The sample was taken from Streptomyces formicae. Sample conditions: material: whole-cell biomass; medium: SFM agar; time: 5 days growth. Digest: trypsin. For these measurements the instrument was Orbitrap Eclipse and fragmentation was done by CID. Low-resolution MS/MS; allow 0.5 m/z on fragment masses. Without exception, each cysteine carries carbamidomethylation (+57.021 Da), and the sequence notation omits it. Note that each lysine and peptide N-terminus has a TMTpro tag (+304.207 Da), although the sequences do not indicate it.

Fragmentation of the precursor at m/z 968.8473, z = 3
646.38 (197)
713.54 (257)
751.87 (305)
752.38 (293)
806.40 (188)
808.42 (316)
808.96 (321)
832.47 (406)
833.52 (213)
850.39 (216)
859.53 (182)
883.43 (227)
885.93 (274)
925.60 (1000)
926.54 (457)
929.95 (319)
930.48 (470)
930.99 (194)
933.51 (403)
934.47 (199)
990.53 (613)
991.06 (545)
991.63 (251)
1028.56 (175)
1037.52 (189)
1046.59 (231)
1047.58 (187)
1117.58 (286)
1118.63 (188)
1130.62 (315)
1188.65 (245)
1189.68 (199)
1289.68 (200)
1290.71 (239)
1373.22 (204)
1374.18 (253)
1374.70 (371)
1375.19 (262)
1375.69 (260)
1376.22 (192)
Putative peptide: LEAGMPLYGHELTAALTPFDAGLGR
ID confidence: high
Modifications: only the fixed ones; Molecular formula: C125[13C]7H207N31[15N]2O38S; Precursor error: +0.8 ppm; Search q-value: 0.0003; Measured neutral mass: 2903.520 Da
Assigned peaks: 832.47 = y(8), 933.51 = y(9), 1046.59 = y(10), 1117.58 = y(11), 1188.65 = y(12), 1289.68 = y(13), 806.40 = b(5), 751.87 = b(11)^2, 808.42 = b(12)^2, 930.48 = b(15)^2, 1037.52 = b(17)^2, 833.52 = y(8) 13C, 934.47 = y(9) 13C, 1047.58 = y(10) 13C, 1118.63 = y(11) 13C, 1189.68 = y(12) 13C